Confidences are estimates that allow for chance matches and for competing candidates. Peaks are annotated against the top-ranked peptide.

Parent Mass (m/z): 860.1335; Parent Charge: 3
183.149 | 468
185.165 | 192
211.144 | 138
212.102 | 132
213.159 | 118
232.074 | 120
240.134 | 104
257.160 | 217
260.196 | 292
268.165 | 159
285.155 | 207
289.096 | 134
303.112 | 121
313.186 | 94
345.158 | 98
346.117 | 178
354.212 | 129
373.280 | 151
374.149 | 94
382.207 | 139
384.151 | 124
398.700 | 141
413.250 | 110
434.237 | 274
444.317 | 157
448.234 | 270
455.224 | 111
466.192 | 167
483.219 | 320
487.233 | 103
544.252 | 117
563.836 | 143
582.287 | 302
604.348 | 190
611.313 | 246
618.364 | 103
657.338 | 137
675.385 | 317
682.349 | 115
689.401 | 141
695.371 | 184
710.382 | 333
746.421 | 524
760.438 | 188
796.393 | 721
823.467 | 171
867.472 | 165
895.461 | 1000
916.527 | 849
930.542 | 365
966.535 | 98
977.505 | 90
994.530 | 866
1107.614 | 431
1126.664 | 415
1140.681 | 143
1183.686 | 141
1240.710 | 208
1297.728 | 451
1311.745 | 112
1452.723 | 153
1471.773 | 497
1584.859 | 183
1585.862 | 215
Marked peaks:
m/z 183.149: int PI-CO
m/z 185.165: int VI-CO
m/z 211.144: int PI
m/z 212.102: int GGP
m/z 213.159: int VI
m/z 232.074: int C(+71.04)G
m/z 257.160: a4
m/z 260.196: y2
m/z 268.165: int GPI
m/z 285.155: b4
m/z 289.096: int C(+71.04)GG
m/z 303.112: int AAC(+57.02)
m/z 313.186: int NVV
m/z 345.158: int IC(+71.04)G
m/z 346.117: int C(+71.04)GGG
m/z 373.280: y3
m/z 374.149: int AAC(+57.02)A
m/z 384.151: int PGDN
m/z 398.700: b9++
m/z 413.250: b5
m/z 444.317: y4
m/z 448.234: b10++
m/z 483.219: int PGDNV
m/z 563.836: y11++
m/z 582.287: int PGDNVV
m/z 604.348: y5
m/z 675.385: y6
m/z 682.349: b8
m/z 746.421: y7
m/z 796.393: b9
m/z 867.472: a10
m/z 895.461: b10
m/z 916.527: y9
m/z 966.535: a11
m/z 977.505: b11-NH3
m/z 994.530: b11
m/z 1107.614: b12
m/z 1126.664: y11
m/z 1183.686: y12
m/z 1240.710: y13
m/z 1297.728: y14
m/z 1452.723: b16
m/z 1471.773: y15
m/z 1584.859: y16
m/z 1585.862: y16 13C
Candidates, best first:
1) GGGIKPGDNVVIC(+71.04)GGGPIGIAAC(+57.02)AILK - probable, 90%
Modifications: propionamide on C13 and carbamidomethylation on C23
Mass error: +0.6 ppm
Intensity explained: 79%
Organism: Thermoclostridium stercorarium
Precursor neutral mass: 2577.379 Da

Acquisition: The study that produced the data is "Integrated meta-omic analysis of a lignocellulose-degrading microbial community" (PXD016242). The sample: organism: SEM1b microbial consortium (Ruminiclostridium thermocellum, Coprothermobacter proteolyticus, Methanothermobacter thermautotrophicus and others); material: cells from culture; medium: spruce cellulose medium; time: 18 h. Protease used: trypsin. Acquired on Q Exactive with HCD.